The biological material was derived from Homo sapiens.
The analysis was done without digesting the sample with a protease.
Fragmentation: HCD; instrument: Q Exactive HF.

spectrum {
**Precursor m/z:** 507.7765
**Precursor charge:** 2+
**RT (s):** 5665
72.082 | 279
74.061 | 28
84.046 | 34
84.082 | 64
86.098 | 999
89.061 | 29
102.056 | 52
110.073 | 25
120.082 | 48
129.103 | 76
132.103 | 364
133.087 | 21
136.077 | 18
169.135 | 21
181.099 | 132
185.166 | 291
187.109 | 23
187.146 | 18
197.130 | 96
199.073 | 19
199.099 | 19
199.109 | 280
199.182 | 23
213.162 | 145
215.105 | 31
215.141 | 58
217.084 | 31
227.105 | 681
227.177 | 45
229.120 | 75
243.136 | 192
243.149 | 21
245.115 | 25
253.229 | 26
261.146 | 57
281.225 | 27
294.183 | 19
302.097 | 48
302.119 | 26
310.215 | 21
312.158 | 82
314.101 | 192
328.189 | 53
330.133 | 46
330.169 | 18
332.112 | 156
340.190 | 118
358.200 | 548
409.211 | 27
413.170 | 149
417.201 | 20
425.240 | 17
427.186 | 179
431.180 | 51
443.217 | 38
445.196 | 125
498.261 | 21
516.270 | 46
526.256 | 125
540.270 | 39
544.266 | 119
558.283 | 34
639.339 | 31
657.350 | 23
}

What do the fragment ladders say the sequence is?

The precursor appears at m/z 507.7765 with charge 2+; its neutral mass is 1013.538 Da.

y series | from C-terminus | start H2O + H+ (19.018):
y1 132.103: +113.085 = L/I
y2 261.146: +129.043 = E
y3 358.200: +97.054 = P
From the end of the y ladder to the whole peptide (MH+): 656.35 = a gap (residues unknown)

Starting from a proton (1.007), the b series reads from the N-terminus:
b2 213.162: +212.155 = perhaps L/I + V (order unknown)
b3 328.189: +115.027 = D
b4 443.217: +115.028 = D
b5 544.266: +101.049 = T
b6 657.350: +113.084 = L/I
Mass difference, last b ion to MH+ minus H2O: 339.19 = a gap (residues unknown)

Combined: [212.155 Da]DDTLPEL. These steps give only the mass of each gap. I and L are not distinguished.

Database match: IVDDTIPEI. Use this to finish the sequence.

212.155: IV, 212.152 by calculation
The peptide's calculated mass is 1013.528 Da.

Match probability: 99%
Annotated peaks:
72.082,imm. V
74.061,imm. T
84.046,imm. E-H2O
86.098,imm. L/I
102.056,imm. E
132.103,y1
185.166,a2
187.109,internal VD-CO
187.146,internal TI-CO
197.130,internal TI-H2O
199.073,internal DT-H2O
199.109,internal PE-CO
213.162,b2
215.105,internal VD
215.141,internal TI
217.084,internal DT
227.105,internal PE
243.136,y2-H2O
261.146,y2
312.158,internal DTI-H2O
314.101,internal DDT-H2O
328.189,b3
330.133,internal VDD
330.169,internal DTI
332.112,internal DDT
340.190,y3-H2O
358.200,y3
431.180,internal VDDT
443.217,b4
445.196,internal DDTI
516.270,a5
526.256,b5-H2O
544.266,b5
639.339,b6-H2O
657.350,b6